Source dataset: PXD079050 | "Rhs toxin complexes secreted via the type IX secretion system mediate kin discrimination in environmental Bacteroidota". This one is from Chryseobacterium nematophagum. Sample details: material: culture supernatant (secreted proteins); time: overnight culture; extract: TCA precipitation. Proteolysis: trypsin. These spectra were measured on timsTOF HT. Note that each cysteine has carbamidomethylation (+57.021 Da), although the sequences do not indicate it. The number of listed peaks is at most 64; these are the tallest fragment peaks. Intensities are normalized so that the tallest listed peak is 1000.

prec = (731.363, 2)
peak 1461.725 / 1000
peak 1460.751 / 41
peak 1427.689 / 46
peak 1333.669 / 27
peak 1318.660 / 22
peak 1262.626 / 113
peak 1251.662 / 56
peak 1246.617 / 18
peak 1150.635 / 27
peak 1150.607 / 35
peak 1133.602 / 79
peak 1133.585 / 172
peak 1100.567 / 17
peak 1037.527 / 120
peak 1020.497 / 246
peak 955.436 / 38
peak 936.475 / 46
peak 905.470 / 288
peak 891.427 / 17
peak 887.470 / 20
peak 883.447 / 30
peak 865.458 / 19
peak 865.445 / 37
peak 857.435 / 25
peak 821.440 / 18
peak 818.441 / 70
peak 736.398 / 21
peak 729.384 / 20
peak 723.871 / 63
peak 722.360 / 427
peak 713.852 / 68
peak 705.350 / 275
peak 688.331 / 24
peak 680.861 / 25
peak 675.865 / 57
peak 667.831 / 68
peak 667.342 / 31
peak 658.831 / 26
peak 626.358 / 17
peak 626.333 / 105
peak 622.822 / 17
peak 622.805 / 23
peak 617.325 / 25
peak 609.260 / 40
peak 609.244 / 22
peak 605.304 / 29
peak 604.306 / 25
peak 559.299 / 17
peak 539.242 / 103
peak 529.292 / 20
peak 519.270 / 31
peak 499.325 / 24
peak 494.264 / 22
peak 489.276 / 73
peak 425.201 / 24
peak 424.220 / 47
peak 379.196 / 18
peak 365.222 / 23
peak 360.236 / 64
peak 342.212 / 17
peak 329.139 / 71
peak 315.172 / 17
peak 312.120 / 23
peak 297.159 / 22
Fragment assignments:
360.236	y3+
489.276	y4+
604.306	y5+
705.350	y6+
818.441	y7+
905.470	y8+
1020.497	y9+
1133.585	y10+
1262.626	y11+
1333.669	y12+
667.342	y12++
329.139	b3+
688.331	y6-NH3+
887.470	y8-H2O+
622.805	y11-H2O++
658.831	y12-NH3++
312.120	b3-NH3+
424.220	b4-H2O+
425.201	b4-NH3+
539.242	b5-H2O+
955.436	b9-H2O+
722.360	parent-H2O++
1461.725	parent+
Candidate peptides:
- QAELDSITDEGKR (very strong, 99%)
PTMs: none
Elemental formula: C59H100N18O25
Bond coverage: 10 of 12
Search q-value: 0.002
Precursor neutral mass: 1460.711 Da
Cleavage: one end was not made by the enzyme
Residues whose order the peaks leave open: G11-R13